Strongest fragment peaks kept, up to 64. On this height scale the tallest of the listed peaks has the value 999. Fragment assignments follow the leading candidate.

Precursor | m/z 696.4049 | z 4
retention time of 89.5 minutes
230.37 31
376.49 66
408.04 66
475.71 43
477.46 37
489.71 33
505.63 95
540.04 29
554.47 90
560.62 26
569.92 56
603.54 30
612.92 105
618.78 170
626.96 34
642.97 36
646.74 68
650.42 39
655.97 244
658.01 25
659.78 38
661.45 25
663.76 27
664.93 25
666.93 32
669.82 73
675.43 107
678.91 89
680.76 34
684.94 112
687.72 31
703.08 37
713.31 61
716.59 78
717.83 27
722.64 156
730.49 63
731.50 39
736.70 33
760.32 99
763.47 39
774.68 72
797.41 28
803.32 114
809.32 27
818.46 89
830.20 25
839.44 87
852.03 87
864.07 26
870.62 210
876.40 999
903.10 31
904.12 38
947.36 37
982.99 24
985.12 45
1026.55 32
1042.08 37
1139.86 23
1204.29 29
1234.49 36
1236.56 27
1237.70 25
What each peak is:
y1: 376.49
y2: 505.63
b9 3+: 612.92
y3 or b6 2+: 618.78
b10 3+: 655.97
b7 2+: 675.43
b11 3+: 684.94
b12 3+: 722.64
b13 3+: 760.32
y9 2+: 774.68
b14 3+: 803.32
y5: 818.46
y10 2+: 839.44
b13 2+: 1139.86
Sequence: [+229.1629]-K[+229.1629]LNYEENK[+229.1629]EESLLEK[+229.1629], 0.99
Modified residues: a TMT 6/10/11-plex tag on the N-terminus, a TMT 6/10/11-plex tag on K1, a TMT 6/10/11-plex tag on K8 and a TMT 6/10/11-plex tag on K15; Molecular formula: C113[13C]16H212N24[15N]4O38; Precursor error: -1.1 ppm; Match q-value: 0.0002; Source protein: Structural maintenance of chromosomes protein 2 (SMC2, O95347); Position in protein: 467-481; Residues whose order the peaks leave open: K1-E5, K8-E9

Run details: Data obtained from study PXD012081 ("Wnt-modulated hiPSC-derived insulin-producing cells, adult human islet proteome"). The sample was taken from Homo sapiens. Conditions of this sample: run type: fraction series; material: hiPSC-derived pancreatic endocrine cells and adult pancreatic islets (mixed in TMT pool); extract: basic pH reversed-phase peptide fraction. Peptides were produced with trypsin as the protease. The mass spectrometer used was Orbitrap Fusion, with CID as the fragmentation method. Low-resolution MS/MS; allow 0.5 m/z on fragment masses.